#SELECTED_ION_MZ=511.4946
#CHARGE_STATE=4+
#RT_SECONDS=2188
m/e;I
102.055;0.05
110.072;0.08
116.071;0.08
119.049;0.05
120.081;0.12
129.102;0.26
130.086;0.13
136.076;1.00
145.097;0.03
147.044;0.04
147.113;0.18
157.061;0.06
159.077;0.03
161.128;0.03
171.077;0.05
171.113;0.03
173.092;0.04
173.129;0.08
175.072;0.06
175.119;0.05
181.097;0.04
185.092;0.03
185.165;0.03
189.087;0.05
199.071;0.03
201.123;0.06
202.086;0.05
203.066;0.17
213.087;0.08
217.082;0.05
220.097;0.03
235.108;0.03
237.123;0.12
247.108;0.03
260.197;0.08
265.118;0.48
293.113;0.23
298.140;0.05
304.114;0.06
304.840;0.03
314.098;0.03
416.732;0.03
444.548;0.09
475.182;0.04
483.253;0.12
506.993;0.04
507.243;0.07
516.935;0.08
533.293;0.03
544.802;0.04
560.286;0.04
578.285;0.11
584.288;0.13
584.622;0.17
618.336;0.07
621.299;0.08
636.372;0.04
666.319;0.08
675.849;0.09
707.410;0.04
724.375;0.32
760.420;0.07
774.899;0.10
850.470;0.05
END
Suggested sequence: YESDTPDFDKEKDNVLK - 0.99
PTMs: none
Chemical formula: C89H135N21O34
Monoisotopic mass: 2041.9480 Da
Backbone bonds with an ion: 8 of 16
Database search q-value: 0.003
Source protein: Swarming motility protein SwrC (swrC, O31501)
Protein positions: 652-668
Residues the ladder does not order: Y1-E2, S3-D4, D9-V15
Peaks accounted for:
- imm E, 102.06
- imm F, 120.08
- y1-H2O, 129.10
- y1-NH3, 130.09
- imm Y, 136.08
- y1, 147.11
- internal-SD-CO, 175.07
- internal-PD-CO, 185.09
- internal-ES-CO, 189.09
- internal-ES-H2O, 199.07
- internal-SD, 203.07
- internal-PD, 213.09
- internal-ES, 217.08
- y2, 260.20
- a2, 265.12
- b2, 293.11
- internal-SDT, 304.11
- internal-PDFD, 475.18
- y12³⁺, 483.25
- p-H2O⁴⁺, 506.99
- p-NH3⁴⁺, 507.24
- y13³⁺, 516.94
- y9²⁺, 544.80
- y15³⁺, 584.29
- y15³⁺ isotope, 584.62
- y10²⁺, 618.34
- y11²⁺, 675.85
- y12²⁺, 724.38
- y13²⁺, 774.90

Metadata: The sample was prepared from Bacillus subtilis subsp. subtilis str. 168. Whole-cell crosslinking mass spectrometry maps protein-protein interactions in Bacillus subtilis. Cells were crosslinked in suspension with the cleavable crosslinker DSSO, lysed, and this dataset covers the cell debris (insoluble) proteome, digested, enriched and fractionated by strong cation exchange and peptide size exclusion chromatography. Interactions were used to validate AlphaFold-Multimer structural models. Sample details: strain: 168; material: cell debris (insoluble fraction); treatment: in-cell crosslinking with DSSO; fraction: SCX 15-16. The digestion used trypsin. The mass spectrometer used for acquisition was Q Exactive HF.